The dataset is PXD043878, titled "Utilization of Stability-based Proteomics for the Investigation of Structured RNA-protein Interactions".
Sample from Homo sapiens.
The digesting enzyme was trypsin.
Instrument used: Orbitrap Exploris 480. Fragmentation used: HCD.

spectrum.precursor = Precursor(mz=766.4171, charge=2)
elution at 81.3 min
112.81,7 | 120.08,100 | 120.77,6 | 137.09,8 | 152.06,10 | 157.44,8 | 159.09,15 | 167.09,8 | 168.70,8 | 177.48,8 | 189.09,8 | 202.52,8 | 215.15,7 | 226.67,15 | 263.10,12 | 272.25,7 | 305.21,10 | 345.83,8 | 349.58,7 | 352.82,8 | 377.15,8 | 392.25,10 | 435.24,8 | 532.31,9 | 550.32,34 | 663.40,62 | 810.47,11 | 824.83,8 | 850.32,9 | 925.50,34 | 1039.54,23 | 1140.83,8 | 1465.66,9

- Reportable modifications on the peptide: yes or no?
  Yes. Mods: a TMTpro tag on the N-terminus.

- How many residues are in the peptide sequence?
  Peptide length = 11 residues.

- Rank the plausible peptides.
  [TMTpro]-SGTIFDNFLIT (confidence 99%)

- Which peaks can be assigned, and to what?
  392.25 b1+ | 550.32 b3+ | 663.40 b4+ | 810.47 b5+ | 925.50 b6+ | 1039.54 b7+ | 532.31 b3-H2O+ | 263.10 int. FD | 377.15 int. FDN | 120.08 immonium F | 305.21 intact tag